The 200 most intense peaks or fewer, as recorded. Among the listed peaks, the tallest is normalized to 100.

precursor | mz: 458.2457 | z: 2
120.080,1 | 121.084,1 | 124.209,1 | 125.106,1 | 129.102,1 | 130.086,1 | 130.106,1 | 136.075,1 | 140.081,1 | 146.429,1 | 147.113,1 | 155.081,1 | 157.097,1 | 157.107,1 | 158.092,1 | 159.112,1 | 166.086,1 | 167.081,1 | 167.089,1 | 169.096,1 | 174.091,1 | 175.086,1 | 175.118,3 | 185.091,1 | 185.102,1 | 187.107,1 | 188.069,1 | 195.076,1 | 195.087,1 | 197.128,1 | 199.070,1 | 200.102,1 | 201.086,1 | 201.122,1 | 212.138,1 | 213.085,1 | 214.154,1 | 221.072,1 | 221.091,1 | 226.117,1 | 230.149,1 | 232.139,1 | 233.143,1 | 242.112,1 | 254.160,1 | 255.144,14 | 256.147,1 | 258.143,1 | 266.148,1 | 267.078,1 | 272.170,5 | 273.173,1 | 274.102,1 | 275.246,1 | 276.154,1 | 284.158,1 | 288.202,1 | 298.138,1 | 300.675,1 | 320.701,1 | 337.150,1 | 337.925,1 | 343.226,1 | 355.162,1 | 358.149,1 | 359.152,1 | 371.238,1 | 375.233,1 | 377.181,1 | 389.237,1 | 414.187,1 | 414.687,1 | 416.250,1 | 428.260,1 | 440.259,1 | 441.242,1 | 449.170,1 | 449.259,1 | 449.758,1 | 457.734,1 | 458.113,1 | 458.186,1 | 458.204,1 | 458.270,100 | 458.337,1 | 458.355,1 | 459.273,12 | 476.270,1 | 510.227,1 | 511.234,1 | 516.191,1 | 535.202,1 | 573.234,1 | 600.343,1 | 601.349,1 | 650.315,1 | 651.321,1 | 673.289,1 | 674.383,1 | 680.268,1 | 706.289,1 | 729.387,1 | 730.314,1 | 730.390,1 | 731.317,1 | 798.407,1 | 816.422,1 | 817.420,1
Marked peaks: 175.118 -> y1; 600.343 -> y5; 159.112 -> a2; 187.107 -> b2; 816.422 -> y7; 158.092 -> y1-NH3; 300.675 -> y5^2; 729.387 -> y6; 169.096 -> b2-H2O; 601.349 -> y5+i; 157.107 -> y1-H2O; 298.138 -> b3-H2O; 817.420 -> y7+i; 730.390 -> y6+i; 375.233 -> y3; 288.202 -> y2; 798.407 -> y7-H2O
Proposed peptide: VSEPQSIR
Confidence: 98%
Modified residues: none
Elemental formula: C38H66N12O14
Precursor mass error: -5.8 ppm
Bonds covered: 6 of 7
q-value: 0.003
Protein: Titin (Ttn, A2ASS6)
Protein positions: 9345-9352
Species: Mus musculus
Order taken from the database: P4-Q5

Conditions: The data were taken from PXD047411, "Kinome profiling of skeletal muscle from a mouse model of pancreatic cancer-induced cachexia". Biological source: Mus musculus. Proteins were cut into peptides with trypsin. Spectra from Q Exactive HF, fragmentation method HCD.